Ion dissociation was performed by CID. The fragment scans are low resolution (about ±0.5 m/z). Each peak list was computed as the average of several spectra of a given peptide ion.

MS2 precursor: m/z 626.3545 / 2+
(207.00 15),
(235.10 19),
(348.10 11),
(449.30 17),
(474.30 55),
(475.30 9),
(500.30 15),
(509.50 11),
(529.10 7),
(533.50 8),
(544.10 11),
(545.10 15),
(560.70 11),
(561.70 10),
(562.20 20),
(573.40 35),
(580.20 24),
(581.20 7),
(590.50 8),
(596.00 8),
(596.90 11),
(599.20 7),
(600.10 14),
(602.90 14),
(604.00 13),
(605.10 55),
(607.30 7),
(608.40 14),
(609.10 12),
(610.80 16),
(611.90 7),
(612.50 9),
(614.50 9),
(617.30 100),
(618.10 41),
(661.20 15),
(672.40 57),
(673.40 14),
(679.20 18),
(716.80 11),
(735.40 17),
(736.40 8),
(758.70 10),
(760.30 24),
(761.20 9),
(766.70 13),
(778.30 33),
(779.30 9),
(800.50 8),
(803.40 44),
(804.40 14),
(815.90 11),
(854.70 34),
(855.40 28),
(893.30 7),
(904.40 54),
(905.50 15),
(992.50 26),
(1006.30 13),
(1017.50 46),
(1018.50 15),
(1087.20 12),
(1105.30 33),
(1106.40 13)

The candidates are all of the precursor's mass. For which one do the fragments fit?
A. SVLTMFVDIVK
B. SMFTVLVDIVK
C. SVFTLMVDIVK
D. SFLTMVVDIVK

The answer is D. Per candidate, the matched b and y ions number 8 for A, 7 for B, 8 for C and 16 for D.

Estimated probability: 99%
Fragment assignments:
- y4, 474.30
- y5, 573.40
- y6, 672.40
- y7, 803.40
- y8, 904.40
- y9, 1017.50
- y9^2+, 509.50
- b2, 235.10
- b3, 348.10
- b4, 449.30
- b5, 580.20
- b6, 679.20
- b7, 778.30
- b8, 893.30
- b9, 1006.30
- b10, 1105.30
- b5-18, 562.20
- b6-18, 661.20
- b7-18, 760.30
- a2, 207.00
- precursor-18^2+, 617.30
- y4 iso1, 475.30
- b5 iso1, 581.20
- y6 iso1, 673.40
- b7-18 iso1, 761.20
- b7 iso1, 779.30
- y7 iso1, 804.40
- y8 iso1, 905.50
- y9 iso1, 1018.50
- b10 iso1, 1106.40